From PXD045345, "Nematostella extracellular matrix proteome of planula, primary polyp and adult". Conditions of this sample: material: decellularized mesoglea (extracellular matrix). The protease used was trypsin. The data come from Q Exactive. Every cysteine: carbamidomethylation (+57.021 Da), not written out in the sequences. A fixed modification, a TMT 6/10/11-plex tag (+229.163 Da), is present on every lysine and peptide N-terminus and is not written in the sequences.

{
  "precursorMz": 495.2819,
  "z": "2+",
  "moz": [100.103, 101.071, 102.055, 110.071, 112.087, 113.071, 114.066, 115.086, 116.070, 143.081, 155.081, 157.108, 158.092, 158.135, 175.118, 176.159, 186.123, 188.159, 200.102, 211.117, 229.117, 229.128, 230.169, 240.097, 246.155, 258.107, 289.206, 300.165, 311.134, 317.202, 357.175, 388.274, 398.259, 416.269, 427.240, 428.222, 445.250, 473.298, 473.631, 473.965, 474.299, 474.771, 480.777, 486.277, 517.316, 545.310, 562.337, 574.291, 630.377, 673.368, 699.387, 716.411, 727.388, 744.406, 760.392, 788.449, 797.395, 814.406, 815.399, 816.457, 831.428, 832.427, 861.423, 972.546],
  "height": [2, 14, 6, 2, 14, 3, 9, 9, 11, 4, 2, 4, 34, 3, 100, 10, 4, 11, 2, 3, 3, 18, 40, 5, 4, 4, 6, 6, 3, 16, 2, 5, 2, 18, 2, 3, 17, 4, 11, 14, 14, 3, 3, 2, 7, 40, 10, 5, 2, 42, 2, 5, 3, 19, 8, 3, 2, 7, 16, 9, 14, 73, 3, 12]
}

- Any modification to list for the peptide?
  No, nothing to report.

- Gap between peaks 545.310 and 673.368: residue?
  A residue mass of 128.059, that of glutamine (Q), matches the observed gap of 128.058.

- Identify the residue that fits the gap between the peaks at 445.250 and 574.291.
  The gap is 129.041, which matches glutamate (E), residue mass 129.043.

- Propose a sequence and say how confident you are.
  SVEQAAR [98%]

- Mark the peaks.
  {"175.118": "y1", "246.155": "y2", "445.250": "y4", "574.291": "y5", "317.202": "b1", "416.269": "b2", "545.310": "b3", "673.368": "b4", "744.406": "b5", "157.108": "y1-H2O", "158.092": "y1-NH3", "229.128": "y2-NH3", "300.165": "y3-NH3", "427.240": "y4-H2O", "428.222": "y4-NH3", "398.259": "b2-H2O", "289.206": "a1", "388.274": "a2", "517.316": "a3", "716.411": "a5", "486.277": "prec-H2O++", "115.086": "int AA-CO", "143.081": "int AA", "200.102": "int QA", "229.117": "int VE", "240.097": "int EQ-H2O", "258.107": "int EQ", "357.175": "int VEQ", "101.071": "immonium Q", "102.055": "immonium E", "112.087": "immonium R-NH3", "230.169": "tag ion"}

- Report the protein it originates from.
  VWFA domain-containing protein (NEMVEDRAFT_v1g207953, A7S7E3), residues 3387 to 3393.

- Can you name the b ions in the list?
  b1, b2, b3, b4 and b5.